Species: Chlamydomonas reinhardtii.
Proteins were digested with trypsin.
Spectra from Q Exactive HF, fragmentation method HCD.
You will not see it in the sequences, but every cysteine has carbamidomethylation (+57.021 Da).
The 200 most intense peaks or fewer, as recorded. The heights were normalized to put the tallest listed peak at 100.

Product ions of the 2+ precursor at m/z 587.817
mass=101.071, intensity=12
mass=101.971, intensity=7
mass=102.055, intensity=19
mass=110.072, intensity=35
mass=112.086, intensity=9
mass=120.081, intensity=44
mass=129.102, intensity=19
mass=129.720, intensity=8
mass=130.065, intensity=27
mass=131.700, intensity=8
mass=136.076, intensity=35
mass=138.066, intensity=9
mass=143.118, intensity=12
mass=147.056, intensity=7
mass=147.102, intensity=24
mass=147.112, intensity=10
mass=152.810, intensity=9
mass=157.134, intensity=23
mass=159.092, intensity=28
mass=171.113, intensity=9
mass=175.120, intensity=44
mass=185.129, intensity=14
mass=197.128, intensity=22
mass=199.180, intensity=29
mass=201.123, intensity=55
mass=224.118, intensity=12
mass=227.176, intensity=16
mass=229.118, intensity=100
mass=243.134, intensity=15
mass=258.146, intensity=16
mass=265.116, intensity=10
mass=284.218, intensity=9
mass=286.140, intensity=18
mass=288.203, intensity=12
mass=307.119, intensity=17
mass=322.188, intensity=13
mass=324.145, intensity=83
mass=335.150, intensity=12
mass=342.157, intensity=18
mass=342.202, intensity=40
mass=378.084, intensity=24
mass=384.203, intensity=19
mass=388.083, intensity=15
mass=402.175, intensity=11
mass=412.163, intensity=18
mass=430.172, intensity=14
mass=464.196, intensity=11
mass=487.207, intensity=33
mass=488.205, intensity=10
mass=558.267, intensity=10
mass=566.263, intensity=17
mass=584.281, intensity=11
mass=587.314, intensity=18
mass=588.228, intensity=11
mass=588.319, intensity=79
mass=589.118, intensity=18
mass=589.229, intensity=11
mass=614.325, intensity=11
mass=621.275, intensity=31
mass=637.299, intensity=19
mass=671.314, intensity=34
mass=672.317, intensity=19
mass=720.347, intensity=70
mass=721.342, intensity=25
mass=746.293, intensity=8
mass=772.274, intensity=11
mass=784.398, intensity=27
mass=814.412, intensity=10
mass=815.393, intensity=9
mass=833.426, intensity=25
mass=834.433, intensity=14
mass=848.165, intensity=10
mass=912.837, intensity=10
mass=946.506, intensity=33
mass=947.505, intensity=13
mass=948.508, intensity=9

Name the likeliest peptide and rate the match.
VELIVNTACR [high, 99%]

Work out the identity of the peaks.
175.120 y1 | 335.150 y2 | 621.275 y5 | 720.347 y6 | 833.426 y7 | 946.506 y8 | 229.118 b2 | 342.202 b3 | 201.123 a2 | 102.055 immonium E | 112.086 immonium R-17 | 834.433 y7 isotope | 947.505 y8 isotope | 948.508 y8 2nd isotope

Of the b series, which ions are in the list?
b2 and b3.

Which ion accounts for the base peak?
Peak m/z 229.118 -> b2: the first 2 residues (VE), charge 1+.

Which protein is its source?
Pherophorin domain-containing protein (CHLRE_10g451752v5, A0A2K3DB82), residues 464 to 473.